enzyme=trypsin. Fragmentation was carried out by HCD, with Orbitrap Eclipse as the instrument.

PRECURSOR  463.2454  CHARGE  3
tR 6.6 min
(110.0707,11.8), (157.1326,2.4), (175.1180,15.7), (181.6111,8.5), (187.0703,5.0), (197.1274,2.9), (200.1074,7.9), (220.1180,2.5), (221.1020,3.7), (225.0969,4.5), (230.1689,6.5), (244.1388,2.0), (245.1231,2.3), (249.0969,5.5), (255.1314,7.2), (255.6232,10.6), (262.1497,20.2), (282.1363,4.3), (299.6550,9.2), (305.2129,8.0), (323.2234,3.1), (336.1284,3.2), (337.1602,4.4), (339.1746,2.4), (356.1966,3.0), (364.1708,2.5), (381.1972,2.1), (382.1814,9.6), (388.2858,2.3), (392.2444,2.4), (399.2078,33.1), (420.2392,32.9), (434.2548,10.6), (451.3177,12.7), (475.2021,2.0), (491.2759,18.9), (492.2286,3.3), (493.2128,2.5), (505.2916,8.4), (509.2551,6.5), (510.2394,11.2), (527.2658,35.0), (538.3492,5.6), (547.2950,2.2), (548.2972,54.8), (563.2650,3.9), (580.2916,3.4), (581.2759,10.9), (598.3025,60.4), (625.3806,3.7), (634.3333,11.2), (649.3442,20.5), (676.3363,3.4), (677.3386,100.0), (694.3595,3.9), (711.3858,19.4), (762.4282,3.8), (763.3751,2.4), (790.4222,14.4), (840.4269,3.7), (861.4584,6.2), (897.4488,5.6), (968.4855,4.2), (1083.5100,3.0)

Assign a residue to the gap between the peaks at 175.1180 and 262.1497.
The two peaks differ by 87.0317; this matches serine (S), residue mass 87.0320.

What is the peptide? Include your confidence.
(+304.21)-DAGELAQHSR
Probability: 99%
Close rivals: none close

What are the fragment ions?
175.1180 (y1), 262.1497 (y2), 399.2078 (y3), 200.1074 (y3(2+)), 527.2658 (y4), 598.3025 (y5), 299.6550 (y5(2+)), 711.3858 (y6), 356.1966 (y6(2+)), 840.4269 (y7), 897.4488 (y8), 968.4855 (y9), 420.2392 (b1), 491.2759 (b2), 548.2972 (b3), 677.3386 (b4), 790.4222 (b5), 861.4584 (b6), 244.1388 (y2-18), 245.1231 (y2-17), 381.1972 (y3-18), 382.1814 (y3-17), 509.2551 (y4-18), 510.2394 (y4-17), 255.1314 (y4-18(2+)), 255.6232 (y4-17(2+)), 580.2916 (y5-18), 581.2759 (y5-17), 694.3595 (y6-17), 392.2444 (a1), 649.3442 (a4), 762.4282 (a5), 187.0703 (GE internal), 225.0969 (HS internal), 337.1602 (AQH internal), 110.0707 (immonium H), 305.2129 (tag ion)

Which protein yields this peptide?
Zinc finger protein 581 (ZNF581, Q9P0T4), residues 156 to 165.

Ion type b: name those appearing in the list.
b1, b2, b3, b4, b5 and b6.

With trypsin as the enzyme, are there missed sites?
None were missed.